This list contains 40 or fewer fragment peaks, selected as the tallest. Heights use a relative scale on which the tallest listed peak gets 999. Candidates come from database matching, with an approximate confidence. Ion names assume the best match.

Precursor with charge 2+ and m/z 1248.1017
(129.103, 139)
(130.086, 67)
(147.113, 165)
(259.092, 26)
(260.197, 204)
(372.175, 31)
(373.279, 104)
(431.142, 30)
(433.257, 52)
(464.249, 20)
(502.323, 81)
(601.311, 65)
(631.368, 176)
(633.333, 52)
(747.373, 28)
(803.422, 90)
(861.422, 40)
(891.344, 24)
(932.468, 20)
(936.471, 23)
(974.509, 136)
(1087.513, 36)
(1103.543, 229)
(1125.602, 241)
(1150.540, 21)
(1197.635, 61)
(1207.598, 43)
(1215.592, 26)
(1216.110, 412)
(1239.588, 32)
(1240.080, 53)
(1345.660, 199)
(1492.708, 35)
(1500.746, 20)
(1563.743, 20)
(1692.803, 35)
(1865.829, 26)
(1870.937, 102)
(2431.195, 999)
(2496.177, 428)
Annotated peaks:
129.103	y1-H2O
130.086	y1-NH3
147.113	y1
260.197	y2
372.175	int EIE
373.279	y3
431.142	int EGDE
433.257	b3
502.323	y4
631.368	y5
633.333	b5
747.373	b6
803.422	y7
861.422	b7
932.468	y8
974.509	b8
1103.543	b9
1150.540	y10
1216.110	precursor-CH4SO²⁺
1239.588	precursor-NH3²⁺
1240.080	precursor-NH3²⁺ 13C
1345.660	b11
1492.708	b12
1563.743	b13
1692.803	b14
Candidate: RYLAENNIEIEM[+15.9949]AEGDEELLK (confidence 0.99)
Modifications: oxidation on M12; Formula: C106H171N27O40S; Monoisotopic mass: 2494.1897 Da; Precursor error: -0.4 ppm; Matched intensity: 53%; Backbone bonds with an ion: 15 of 20; From protein: Aryl-phospho-beta-D-glucosidase BglH (bglH, P40740); Residues: 275-295; Measured neutral mass: 2494.189 Da

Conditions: The sample is from Bacillus subtilis subsp. subtilis str. 168. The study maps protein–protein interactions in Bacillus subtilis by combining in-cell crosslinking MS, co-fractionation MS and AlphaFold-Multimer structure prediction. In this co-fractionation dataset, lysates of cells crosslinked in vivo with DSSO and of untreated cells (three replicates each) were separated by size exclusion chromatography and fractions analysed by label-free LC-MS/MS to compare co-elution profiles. Experimental condition: strain: 168. Digestion protease: trypsin. Instrument for these spectra: Q Exactive.